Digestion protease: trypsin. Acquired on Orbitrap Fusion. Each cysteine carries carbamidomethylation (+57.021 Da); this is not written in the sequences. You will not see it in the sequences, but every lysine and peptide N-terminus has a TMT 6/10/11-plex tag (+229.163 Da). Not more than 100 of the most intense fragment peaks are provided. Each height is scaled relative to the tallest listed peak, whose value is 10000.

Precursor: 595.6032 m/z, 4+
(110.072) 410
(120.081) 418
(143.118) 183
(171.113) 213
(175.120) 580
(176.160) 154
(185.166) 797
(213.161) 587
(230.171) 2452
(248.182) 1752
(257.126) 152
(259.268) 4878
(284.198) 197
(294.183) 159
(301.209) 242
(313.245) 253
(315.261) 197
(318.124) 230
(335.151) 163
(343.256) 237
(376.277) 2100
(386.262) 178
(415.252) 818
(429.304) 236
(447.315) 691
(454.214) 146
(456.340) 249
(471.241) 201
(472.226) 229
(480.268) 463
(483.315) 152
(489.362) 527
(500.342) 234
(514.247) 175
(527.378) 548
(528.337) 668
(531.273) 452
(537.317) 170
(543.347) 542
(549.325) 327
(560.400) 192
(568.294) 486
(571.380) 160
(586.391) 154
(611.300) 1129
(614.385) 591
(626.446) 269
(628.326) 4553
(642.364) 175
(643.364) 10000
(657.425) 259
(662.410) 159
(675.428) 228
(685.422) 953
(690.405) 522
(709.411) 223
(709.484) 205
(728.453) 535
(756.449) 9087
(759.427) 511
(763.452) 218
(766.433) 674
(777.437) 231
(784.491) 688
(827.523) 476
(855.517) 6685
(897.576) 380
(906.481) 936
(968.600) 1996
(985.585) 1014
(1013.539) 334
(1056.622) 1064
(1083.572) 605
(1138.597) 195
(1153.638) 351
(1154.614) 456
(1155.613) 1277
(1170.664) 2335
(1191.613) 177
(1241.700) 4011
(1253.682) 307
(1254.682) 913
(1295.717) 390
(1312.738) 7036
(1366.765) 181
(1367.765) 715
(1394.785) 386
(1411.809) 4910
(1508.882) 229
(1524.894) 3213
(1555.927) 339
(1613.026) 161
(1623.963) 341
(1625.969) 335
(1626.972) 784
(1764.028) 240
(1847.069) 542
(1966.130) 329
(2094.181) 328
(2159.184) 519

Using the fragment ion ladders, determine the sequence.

The precursor at m/z 595.6032, charge 4+, has a neutral mass of 2378.384 Da.

y ladder as read from the C-terminus, with water plus a proton (19.018) as the base:
y1 175.120: +156.102 = R
y2 335.151: +160.031 = C(+57.02)
y4 531.273: +196.122 = possibly P + V (order not shown)
y5 628.326: +97.053 = P
y6 985.585: +357.259 = K(+229.16)
y7 1056.622: +71.037 = A
y8 1170.664: +114.042 = N
y9 1241.700: +71.036 = A
y10 1312.738: +71.038 = A
y11 1411.809: +99.071 = V
y12 1524.894: +113.085 = L/I
y13 1623.963: +99.069 = V
MH+ - last y ion: 755.43 = residues left unassigned

The b ladder begins at 1.007 (a proton) and is read from the N-terminus:
b1 301.209: +300.202 = A with the terminal +229.16
b2 415.252: +114.043 = N
b3 528.337: +113.085 = L/I
b4 643.364: +115.027 = D
b5 756.449: +113.085 = L/I
b6 855.517: +99.068 = V
b7 968.600: +113.083 = L/I

The steps fix ANLDLVLVAANAKP[196.122]CR, where a mass stands for residues that they leave open. L = Leu or Ile.

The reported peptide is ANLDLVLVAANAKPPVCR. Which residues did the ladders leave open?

196.122: PV, 196.121 by calculation
Total: 2378.387 Da calculated, 2378.384 Da from the precursor.

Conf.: 99%
Explained peaks: 143.118 is VA-CO internal, 171.113 is VA internal, 175.120 is y1, 185.166 is LV-CO internal, 213.161 is LV internal, 230.171 is cleaved tag, 257.126 is AAN internal, 284.198 is LVA internal, 294.183 is PPV internal, 301.209 is b1, 318.124 is y2-NH3, 335.151 is y2, 415.252 is b2, 429.304 is AK internal, 454.214 is PPVC internal, 500.342 is a3, 514.247 is y4-NH3, 528.337 is b3, 531.273 is y4, 543.347 is NAK internal, 611.300 is y5-NH3, 614.385 is ANAK internal, 628.326 is y5, 643.364 is b4, 728.453 is a5, 756.449 is b5, 827.523 is a6, 855.517 is b6, 968.600 is b7, 985.585 is y6, 1056.622 is y7, 1153.638 is y8-NH3, 1170.664 is y8, 1241.700 is y9, 1295.717 is y10-NH3, 1312.738 is y10, 1394.785 is y11-NH3, 1411.809 is y11, 1524.894 is y12, 1623.963 is y13